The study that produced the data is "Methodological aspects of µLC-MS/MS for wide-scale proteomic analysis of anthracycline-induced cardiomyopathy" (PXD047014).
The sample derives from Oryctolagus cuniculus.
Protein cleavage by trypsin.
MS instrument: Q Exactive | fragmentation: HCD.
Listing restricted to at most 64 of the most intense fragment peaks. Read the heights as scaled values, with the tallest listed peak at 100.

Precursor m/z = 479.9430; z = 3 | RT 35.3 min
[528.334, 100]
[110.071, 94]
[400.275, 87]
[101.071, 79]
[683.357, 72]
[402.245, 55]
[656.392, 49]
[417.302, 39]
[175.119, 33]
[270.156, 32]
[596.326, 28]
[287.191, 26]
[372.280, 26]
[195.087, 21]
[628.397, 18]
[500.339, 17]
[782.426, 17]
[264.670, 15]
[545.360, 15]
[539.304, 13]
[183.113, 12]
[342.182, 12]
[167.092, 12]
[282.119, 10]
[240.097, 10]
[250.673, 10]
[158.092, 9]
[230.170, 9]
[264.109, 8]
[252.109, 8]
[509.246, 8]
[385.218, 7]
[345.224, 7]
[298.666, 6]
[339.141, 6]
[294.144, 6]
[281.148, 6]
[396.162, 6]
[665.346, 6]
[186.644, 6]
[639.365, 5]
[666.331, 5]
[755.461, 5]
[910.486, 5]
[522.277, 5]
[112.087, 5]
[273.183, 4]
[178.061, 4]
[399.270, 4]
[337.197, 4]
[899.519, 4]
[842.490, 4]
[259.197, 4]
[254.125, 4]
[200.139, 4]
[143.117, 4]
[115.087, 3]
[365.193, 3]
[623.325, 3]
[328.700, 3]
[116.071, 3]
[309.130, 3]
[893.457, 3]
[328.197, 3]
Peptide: [TMT6plex]-GLQQVSGHGGLR (confidence 99%)
Formula: C58[13C]4H105N20[15N]O18
Theoretical neutral mass: 1436.8051 Da
Precursor mass error: +1.4 ppm
Backbone bonds with an ion: 10 of 11
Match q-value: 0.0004
Source protein: NADH dehydrogenase [ubiquinone] 1 alpha subcomplex subunit 12 (NDUFA12, A0A5F9CX27)
Position in protein: 10-21
Taxon: Oryctolagus cuniculus
Observed mass: 1436.807 Da
Peak identities: 101.071 = imm(Q), 110.071 = imm(H), 112.087 = imm(R-NH3), 158.092 = y1-NH3+, 167.092 = int. GH-CO, 175.119 = y1+, 195.087 = int. GH, 230.170 = whole tag, 252.109 = int. GHG, 259.197 = a1+, 264.109 = int. SGH-H2O, 270.156 = y5++, 282.119 = int. SGH, 287.191 = b1+, 298.666 = y6++, 309.130 = int. GHGG, 328.197 = y3-NH3+, 339.141 = int. SGHG, 342.182 = y7++, 345.224 = y3+, 365.193 = int. HGGL, 372.280 = a2+, 385.218 = y4-NH3+, 400.275 = b2+, 402.245 = y4+, 500.339 = a3+, 522.277 = y5-NH3+, 528.334 = b3+, 539.304 = y5+, 596.326 = y6+, 628.397 = a4+, 639.365 = b4-NH3+, 656.392 = b4+, 665.346 = y7-H2O+, 666.331 = y7-NH3+, 683.357 = y7+, 755.461 = b5+, 782.426 = y8+, 842.490 = b6+, 893.457 = y9-NH3+, 899.519 = b7+, 910.486 = y9+